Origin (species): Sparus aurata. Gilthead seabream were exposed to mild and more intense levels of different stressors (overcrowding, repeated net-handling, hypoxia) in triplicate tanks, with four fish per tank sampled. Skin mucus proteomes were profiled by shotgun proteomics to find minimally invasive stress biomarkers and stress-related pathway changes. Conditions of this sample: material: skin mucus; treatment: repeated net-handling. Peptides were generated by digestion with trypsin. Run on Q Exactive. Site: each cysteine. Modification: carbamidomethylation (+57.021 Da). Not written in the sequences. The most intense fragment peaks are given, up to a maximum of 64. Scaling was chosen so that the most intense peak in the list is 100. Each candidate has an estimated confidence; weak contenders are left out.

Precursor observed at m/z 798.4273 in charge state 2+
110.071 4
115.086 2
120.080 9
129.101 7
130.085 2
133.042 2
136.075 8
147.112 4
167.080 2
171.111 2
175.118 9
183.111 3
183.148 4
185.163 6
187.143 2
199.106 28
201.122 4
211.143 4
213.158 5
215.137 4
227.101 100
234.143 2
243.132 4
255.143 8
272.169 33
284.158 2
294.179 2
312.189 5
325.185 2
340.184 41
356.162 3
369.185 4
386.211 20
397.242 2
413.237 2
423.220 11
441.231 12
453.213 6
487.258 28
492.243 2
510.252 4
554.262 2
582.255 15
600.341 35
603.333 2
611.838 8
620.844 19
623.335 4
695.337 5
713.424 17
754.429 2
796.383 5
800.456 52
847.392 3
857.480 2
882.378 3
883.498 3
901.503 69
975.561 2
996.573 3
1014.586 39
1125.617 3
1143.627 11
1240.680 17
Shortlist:
1. [-17.0265]-QMLPELTSLLTNPR - confident
Modifications: cyclisation to pyroglutamate on the N-terminus
Share of listed intensity explained: 85%
Bond coverage: 11 of 13
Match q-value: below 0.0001
From protein: Plakophilin 1 (PKP1, A0A671YI06)
Location: 616-629
Observed mass: 1594.840 Da
Order not shown by the fragments: Q1-L3
Assigned peaks: y1 (175.118), internal SL-H2O (183.111), internal LP-CO (183.148), internal LT-CO (187.143), internal PE-CO (199.106), internal SL (201.122), internal LP (211.143), internal LT (215.137), internal PE (227.101), internal EL (243.132), y2-NH3 (255.143), y2 (272.169), internal LPE (340.184), b3 (356.162), y3-NH3 (369.185), y3 (386.211), internal PELT (441.231), b4 (453.213), y4 (487.258), a5 (554.262), b5 (582.255), y5 (600.341), y11-H2O++ (611.838), y11++ (620.844), b6 (695.337), y6 (713.424), b7 (796.383), y7 (800.456), y8-H2O (883.498), y8 (901.503), y9-H2O (996.573), y9 (1014.586), y10-H2O (1125.617), y10 (1143.627), y11 (1240.680)